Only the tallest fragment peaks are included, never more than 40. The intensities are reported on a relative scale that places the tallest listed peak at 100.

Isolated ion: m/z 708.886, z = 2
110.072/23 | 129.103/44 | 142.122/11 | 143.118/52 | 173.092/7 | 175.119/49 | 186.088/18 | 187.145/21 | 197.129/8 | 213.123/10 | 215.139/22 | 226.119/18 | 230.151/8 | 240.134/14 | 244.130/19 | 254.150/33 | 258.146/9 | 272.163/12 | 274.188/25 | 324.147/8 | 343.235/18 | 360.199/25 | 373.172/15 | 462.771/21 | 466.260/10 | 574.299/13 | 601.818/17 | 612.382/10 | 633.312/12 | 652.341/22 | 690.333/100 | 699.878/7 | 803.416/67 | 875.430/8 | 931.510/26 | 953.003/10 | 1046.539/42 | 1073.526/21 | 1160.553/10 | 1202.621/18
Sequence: ITGVDKLGGYTHR
Probability: 0.99
Theoretical neutral mass: 1415.7521 Da
Cleavages seen: 9 of 12
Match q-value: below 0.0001
Peaks accounted for: {"y6": 690.33, "y7": 803.42, "y1": 175.12, "y9": 1046.54, "b3-H2O": 254.15, "y8": 931.51, "immonium H": 110.07, "b2": 215.14, "y12++": 652.34, "a2": 187.15, "internal DK": 244.13, "y11": 1202.62, "y11++": 601.82, "internal TGVD": 373.17, "internal TGV-H2O": 240.13, "y5": 633.31, "b3": 272.16, "y8++": 466.26, "internal TGV": 258.15, "b2-H2O": 197.13, "precursor-H2O++": 699.88}

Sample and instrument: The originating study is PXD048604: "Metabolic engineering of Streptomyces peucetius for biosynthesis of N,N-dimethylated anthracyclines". In terms of species, the sample is from Streptomyces peucetius subsp. caesius. Digestion protease: trypsin. The instrument was Q Exactive HF, and the fragmentation method was HCD.